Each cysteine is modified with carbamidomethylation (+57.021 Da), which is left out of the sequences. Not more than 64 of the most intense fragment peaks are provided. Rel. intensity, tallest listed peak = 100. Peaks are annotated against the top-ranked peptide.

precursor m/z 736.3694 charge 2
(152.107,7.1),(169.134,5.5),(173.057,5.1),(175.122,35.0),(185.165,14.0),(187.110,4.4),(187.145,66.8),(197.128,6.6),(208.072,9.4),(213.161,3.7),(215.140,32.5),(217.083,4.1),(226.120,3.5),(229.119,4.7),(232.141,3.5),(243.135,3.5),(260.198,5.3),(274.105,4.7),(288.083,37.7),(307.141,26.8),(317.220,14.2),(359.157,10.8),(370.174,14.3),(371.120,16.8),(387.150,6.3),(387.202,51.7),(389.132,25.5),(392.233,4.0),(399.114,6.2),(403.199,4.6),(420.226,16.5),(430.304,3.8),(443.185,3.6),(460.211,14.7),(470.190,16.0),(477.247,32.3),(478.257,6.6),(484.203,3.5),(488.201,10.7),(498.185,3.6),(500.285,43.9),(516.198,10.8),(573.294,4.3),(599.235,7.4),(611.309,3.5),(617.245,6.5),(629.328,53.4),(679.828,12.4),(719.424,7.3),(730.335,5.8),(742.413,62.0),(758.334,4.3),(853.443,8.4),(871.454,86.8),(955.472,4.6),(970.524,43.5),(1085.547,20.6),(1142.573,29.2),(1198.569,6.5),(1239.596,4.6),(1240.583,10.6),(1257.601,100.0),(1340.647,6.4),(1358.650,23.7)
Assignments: 175.122 is y(1), 387.202 is y(3), 500.285 is y(4), 629.328 is y(5), 742.413 is y(6), 871.454 is y(7), 970.524 is y(8), 1142.573 is y(10), 1257.601 is y(11), 1358.650 is y(12), 679.828 is y(12)^2+, 215.140 is b(2), 730.335 is b(7), 1085.547 is b(10), 370.174 is y(3)-17, 853.443 is y(7)-18, 477.247 is y(8)-17^2+, 1239.596 is y(11)-18, 1240.583 is y(11)-17, 1340.647 is y(12)-18, 197.128 is b(2)-18, 484.203 is b(5)-18, 187.145 is a(2), 173.057 is int. N[Deamidated]G, 217.083 is int. TN[Deamidated], 229.119 is int. VE, 243.135 is int. EI, 274.105 is int. TN[Deamidated]G, 288.083 is int. N[Deamidated]GD, 387.150 is int. N[Deamidated]GDV, 389.132 is int. TN[Deamidated]GD
Proposed sequence: ITN[Deamidated]GDVEIELPDR
Confidence in the match: 0.99
Other candidates: -
Modifications: deamidation on N3
Precursor mass error: +2.7 ppm
Bonds covered: 10 of 12
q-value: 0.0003
Protein match: Putative alpha-L-fucosidase (BmFucA, A0A8D5Y487)
Protein's organism: Bombyx mori
Precursor neutral mass: 1470.724 Da

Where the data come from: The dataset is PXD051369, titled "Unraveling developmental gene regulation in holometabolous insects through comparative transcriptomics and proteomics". The biological material was derived from Bombyx mori. The peptides result from digestion with trypsin. Note that the data were acquired on Orbitrap Exploris 480 with HCD fragmentation.